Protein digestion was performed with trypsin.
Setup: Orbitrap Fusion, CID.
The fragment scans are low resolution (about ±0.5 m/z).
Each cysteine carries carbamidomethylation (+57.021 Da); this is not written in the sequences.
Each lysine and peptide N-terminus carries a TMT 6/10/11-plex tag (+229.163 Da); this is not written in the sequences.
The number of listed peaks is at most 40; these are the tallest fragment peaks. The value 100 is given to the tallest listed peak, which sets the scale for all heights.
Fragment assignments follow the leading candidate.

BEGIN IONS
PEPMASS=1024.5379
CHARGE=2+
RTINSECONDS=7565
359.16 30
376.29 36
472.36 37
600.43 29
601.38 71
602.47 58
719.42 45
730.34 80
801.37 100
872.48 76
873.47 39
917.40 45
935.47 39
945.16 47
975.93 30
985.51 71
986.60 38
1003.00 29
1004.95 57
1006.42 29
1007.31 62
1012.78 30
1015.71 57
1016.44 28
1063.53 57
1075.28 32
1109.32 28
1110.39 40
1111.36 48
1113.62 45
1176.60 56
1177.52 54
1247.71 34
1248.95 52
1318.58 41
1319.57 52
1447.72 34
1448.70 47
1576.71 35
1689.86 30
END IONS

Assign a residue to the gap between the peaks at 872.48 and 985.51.
It works out to 113.03, which fits leucine or isoleucine (L/I) (residue mass 113.08).

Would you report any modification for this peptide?
Nope.

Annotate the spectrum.
- y7, 719.42
- y9, 935.47
- y10, 1063.53
- y11, 1176.60
- y12, 1247.71
- y13, 1318.58
- y14, 1447.72
- y15, 1576.71
- y16, 1689.86
- b1, 359.16
- b2, 472.36
- b3, 601.38
- b4, 730.34
- b5, 801.37
- b6, 872.48
- b7, 985.51
- b8, 1113.62
- precursor-18^2+, 1015.71
- precursor-17^2+, 1016.44
- b6 isotope, 873.47
- b7 isotope, 986.60

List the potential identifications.
#1 ELEEAALQSEATASTLR: 99%

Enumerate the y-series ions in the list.
y7, y9, y10, y11, y12, y13, y14, y15 and y16.

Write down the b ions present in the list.
b1, b2, b3, b4, b5, b6, b7 and b8.

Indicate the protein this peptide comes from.
Putative uncharacterized protein MYH16 (MYH16, Q9H6N6), residues 340 to 356.